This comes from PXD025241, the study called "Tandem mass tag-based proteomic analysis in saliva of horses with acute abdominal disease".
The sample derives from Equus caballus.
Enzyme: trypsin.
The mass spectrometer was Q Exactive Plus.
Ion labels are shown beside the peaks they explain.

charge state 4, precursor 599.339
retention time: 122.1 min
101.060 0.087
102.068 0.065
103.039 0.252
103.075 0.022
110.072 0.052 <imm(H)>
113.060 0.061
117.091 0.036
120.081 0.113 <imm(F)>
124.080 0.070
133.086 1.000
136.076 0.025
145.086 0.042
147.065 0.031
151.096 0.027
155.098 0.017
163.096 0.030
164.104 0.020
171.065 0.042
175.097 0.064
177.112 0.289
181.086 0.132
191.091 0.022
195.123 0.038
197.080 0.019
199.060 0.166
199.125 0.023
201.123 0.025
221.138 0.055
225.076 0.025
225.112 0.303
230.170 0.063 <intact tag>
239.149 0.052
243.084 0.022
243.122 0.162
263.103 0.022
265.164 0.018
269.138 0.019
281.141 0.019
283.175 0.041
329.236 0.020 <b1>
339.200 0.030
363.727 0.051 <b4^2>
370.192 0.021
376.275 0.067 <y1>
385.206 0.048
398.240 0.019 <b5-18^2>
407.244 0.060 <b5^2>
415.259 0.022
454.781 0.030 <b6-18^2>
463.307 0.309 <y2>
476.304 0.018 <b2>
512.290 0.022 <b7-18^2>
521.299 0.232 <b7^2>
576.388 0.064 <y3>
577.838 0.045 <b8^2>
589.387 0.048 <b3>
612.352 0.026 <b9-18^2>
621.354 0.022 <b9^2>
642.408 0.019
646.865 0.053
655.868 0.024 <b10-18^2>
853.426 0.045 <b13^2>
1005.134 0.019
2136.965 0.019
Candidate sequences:
1. (+229.16)-VFLHSLDISSFDDLISK(+229.16), probability 0.99
Elemental formula: C105[13C]8H178N22[15N]2O32
Calculated monoisotopic mass: 2393.3248 Da
Bonds covered: 12 of 16
Neutral mass: 2393.327 Da
Residues whose order the peaks leave open: L6-D7, S10-D13